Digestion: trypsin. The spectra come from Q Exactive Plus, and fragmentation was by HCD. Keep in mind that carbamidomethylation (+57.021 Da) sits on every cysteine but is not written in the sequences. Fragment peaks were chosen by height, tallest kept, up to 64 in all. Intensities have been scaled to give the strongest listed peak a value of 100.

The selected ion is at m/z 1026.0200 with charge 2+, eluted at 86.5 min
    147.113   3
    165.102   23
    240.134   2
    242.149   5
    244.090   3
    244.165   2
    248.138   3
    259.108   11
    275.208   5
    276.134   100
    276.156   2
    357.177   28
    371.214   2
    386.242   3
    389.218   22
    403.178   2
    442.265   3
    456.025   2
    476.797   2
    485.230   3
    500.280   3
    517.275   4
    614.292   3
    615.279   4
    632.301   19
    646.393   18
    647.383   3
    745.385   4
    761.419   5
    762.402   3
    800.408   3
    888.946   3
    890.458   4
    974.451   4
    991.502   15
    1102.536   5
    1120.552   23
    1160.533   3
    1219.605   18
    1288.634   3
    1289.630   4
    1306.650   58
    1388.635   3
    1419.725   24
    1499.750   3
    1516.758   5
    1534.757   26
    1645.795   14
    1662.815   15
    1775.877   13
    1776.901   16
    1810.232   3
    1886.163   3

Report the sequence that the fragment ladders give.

The precursor's neutral mass is 2050.025 Da, given m/z 1026.0200 and charge 2+.

y-ion series, C-terminus onward, starting at 19.018 (water plus a proton):
y1 147.113: +128.095 = K
y2 275.208: +128.095 = K
y 646.393: +371.185 = a gap of unknown composition
y 761.419: +115.026 = D
y 890.458: +129.039 = E
y 991.502: +101.044 = T
y 1120.552: +129.050 = E
y 1219.605: +99.053 = V
y 1306.650: +87.045 = S
y 1419.725: +113.075 = L/I
y 1534.757: +115.032 = D
y 1662.815: +128.058 = Q
From the end of the y ladder to the whole peptide (MH+): 388.22 = a gap of unknown composition

b fragments, read from the N-terminus, starting with one proton (1.007):
b2 276.134: +275.127 = a mass that would fit F + Q, or K + M(+15.99)
b3 389.218: +113.084 = L/I
b4 517.275: +128.057 = Q
b5 632.301: +115.026 = D
b6 745.385: +113.084 = L/I

Combined: <gap 275.127>LQDLSVETED<gap 371.185>KK. These steps give only the mass of each gap. Any L could be I.

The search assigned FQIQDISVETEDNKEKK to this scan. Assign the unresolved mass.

275.127 Da is FQ, whose residues add up to 275.127.
371.185 Da is NKE, whose residues add up to 371.180.
The peptide's calculated mass is 2050.022 Da.

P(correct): 0.99
Explained peaks: {"147.113": "y1", "275.208": "y2", "646.393": "y5", "761.419": "y6", "890.458": "y7", "991.502": "y8", "1120.552": "y9", "1219.605": "y10", "1306.650": "y11", "1419.725": "y12", "1534.757": "y13", "1662.815": "y14", "1775.877": "y15", "276.134": "b2", "389.218": "b3", "517.275": "b4", "632.301": "b5", "745.385": "b6", "386.242": "y3-H2O", "1102.536": "y9-H2O", "1288.634": "y11-H2O", "1289.630": "y11-NH3", "1516.758": "y13-H2O", "1645.795": "y14-NH3", "259.108": "b2-NH3", "371.214": "b3-H2O", "614.292": "b5-H2O", "615.279": "b5-NH3", "1388.635": "b12-NH3", "248.138": "a2", "242.149": "int. QI", "244.090": "int. QD", "357.177": "int. IQD", "500.280": "int. NKEK"}